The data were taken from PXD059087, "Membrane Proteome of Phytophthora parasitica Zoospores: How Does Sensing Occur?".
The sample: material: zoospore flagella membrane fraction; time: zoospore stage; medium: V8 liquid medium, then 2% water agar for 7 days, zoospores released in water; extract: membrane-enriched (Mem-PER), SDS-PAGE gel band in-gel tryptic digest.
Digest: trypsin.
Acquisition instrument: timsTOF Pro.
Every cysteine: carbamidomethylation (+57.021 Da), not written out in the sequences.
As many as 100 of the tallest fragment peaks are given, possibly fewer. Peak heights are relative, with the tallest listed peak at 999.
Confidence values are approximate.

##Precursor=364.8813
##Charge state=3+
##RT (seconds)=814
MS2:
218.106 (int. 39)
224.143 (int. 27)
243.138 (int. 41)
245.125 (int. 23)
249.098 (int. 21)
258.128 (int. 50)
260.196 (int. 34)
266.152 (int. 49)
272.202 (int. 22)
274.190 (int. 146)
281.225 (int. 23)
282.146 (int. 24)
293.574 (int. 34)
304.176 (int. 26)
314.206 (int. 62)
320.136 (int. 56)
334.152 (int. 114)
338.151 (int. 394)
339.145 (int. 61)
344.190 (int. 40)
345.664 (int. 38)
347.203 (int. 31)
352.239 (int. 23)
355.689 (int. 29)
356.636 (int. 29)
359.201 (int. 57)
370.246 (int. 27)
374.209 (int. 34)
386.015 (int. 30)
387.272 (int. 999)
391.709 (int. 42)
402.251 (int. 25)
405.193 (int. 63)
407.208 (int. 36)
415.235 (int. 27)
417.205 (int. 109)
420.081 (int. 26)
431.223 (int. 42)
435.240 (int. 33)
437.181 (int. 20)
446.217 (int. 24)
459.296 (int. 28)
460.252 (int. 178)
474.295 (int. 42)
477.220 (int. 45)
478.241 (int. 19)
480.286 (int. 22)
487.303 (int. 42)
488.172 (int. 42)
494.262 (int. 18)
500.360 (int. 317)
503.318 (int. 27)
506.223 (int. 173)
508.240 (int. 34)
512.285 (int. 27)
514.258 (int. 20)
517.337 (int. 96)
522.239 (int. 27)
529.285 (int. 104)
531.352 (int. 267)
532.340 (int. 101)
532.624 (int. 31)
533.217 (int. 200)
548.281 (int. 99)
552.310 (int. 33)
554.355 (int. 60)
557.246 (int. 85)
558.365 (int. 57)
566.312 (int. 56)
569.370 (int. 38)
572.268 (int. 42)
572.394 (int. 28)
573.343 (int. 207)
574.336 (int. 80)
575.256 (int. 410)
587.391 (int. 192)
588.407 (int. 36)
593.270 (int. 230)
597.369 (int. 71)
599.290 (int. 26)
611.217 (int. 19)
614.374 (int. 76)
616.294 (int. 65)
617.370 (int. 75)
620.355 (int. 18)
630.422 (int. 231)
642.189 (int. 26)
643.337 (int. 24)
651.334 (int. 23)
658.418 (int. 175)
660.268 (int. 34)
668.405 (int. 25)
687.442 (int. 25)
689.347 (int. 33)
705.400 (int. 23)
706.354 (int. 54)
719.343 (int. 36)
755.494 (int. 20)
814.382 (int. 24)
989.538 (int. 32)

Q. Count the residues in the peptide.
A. The peptide has 10 residues.

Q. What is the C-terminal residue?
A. Arginine, i.e. R.

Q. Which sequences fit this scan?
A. EHAPASILVR - 0.98

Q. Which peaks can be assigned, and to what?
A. 218.106: b4^2; 249.098: b2-H2O; 274.190: y2; 320.136: b3-H2O; 338.151: b3; 359.201: precursor-NH3^3; 370.246: y3-NH3; 387.272: y3; 500.360: y4; 569.370: y5-H2O; 575.256: b6-H2O; 587.391: y5; 593.270: b6; 658.418: y6; 706.354: b7; 755.494: y7